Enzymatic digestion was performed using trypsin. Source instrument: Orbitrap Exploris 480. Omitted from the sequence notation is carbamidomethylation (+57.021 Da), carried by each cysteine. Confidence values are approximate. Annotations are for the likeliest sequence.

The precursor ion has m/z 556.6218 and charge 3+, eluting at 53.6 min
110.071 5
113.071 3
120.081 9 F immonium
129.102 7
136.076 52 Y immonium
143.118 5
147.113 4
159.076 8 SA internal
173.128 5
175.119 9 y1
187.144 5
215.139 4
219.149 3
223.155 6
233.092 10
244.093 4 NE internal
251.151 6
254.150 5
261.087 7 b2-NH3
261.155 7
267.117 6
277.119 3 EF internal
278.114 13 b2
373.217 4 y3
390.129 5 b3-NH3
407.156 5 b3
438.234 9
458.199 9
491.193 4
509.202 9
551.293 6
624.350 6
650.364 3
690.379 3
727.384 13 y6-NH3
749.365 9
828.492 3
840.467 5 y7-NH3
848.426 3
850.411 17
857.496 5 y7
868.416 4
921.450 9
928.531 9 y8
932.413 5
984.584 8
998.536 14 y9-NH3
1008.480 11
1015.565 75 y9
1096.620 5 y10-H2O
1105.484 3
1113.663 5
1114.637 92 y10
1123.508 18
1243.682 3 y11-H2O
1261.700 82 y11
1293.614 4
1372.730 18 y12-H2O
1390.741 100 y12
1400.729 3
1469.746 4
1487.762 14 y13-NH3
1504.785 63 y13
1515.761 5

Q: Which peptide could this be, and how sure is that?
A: YNEFVSAISQRPTR
Confidence in the match: 99%